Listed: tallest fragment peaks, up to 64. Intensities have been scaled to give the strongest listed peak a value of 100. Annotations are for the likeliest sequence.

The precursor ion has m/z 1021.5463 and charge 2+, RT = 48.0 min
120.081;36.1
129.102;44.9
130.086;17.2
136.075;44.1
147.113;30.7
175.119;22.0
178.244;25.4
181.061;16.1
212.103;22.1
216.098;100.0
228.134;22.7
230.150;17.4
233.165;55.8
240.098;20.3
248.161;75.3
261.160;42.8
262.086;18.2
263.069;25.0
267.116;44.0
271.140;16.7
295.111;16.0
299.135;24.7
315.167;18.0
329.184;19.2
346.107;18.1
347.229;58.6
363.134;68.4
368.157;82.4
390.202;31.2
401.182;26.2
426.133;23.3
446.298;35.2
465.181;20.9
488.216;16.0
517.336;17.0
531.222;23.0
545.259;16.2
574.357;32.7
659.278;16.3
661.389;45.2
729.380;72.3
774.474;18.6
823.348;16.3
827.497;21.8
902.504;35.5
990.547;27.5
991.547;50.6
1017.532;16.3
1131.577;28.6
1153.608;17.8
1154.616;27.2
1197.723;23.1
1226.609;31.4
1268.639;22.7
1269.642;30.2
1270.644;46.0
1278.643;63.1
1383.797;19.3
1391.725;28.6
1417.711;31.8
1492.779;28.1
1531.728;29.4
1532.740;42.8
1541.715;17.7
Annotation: 147.113: y1 +K; 827.497: y8; 1197.723: y12; 1383.797: y13 +W; 240.098: b2 +[Gln->pyro-Glu]-QQ; 368.157: b3 +Q; 531.222: b4 +Y; 659.278: b5 +Q; 129.102: y1-H2O; 130.086: y1-NH3; 212.103: a2; 136.075: immonium Y
Hits:
* [Gln->pyro-Glu]-QQQYQWGVTLGGPIIKDK | strong, 90%
Molecular formula: C94H144N24O27 | Calculated monoisotopic mass: 2041.0633 Da | Backbone bonds with an ion: 7 of 17
Looks chimeric with: TNM[Oxidation]FDFDYSELSGAVVTK, charge 2, m/z 1020.46; its peaks: 216.098: b2; 248.161: y2; 347.229: y3; 363.134: b3; 446.298: y4; 517.336: y5; 574.357: y6; 661.389: y7; 774.474: y8; 990.547: y10; 1153.608: y11; 1268.639: y12

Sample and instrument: Sample from Prevotella intermedia ATCC 25611 = DSM 20706. Conditions of this sample: strain: ATCC 25611; medium: brain-heart infusion and tryptic soy broth with hemin, vitamin K and cysteine; time: 24 h growth. Protease used: trypsin. Instrument for these spectra: Orbitrap Fusion Lumos.